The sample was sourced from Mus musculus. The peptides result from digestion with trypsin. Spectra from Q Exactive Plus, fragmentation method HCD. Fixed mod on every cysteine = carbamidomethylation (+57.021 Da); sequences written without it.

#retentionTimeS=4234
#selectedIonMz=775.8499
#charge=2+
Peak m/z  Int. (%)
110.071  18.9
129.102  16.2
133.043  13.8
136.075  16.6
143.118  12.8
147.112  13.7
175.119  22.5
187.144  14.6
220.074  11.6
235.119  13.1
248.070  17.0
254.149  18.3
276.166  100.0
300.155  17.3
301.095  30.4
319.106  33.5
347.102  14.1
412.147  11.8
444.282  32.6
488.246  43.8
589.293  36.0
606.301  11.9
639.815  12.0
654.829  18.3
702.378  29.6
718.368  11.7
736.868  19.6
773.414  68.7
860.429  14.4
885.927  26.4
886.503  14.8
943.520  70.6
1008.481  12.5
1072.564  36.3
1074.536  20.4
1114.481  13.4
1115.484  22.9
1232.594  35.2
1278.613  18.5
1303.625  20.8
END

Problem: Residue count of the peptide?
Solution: 14 residues long.

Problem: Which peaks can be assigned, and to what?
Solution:
175.119: y1
276.166: y2
488.246: y4
589.293: y5
702.378: y6
773.414: y7
886.503: y8
943.520: y9
1072.564: y10
1232.594: y11
1303.625: y12
248.070: b2
319.106: b3
301.095: b3-H2O
133.043: a1
220.074: a2
300.155: int(EGL)
347.102: int(CEG)

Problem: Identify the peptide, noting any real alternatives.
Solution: CSACEGLALTPDTR
Estimated probability: 0.99

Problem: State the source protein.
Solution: Disks large-associated protein 2 (Dlgap2, Q8BJ42), residues 354 to 367.

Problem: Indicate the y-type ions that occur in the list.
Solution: y1, y2, y4, y5, y6, y7, y8, y9, y10, y11 and y12.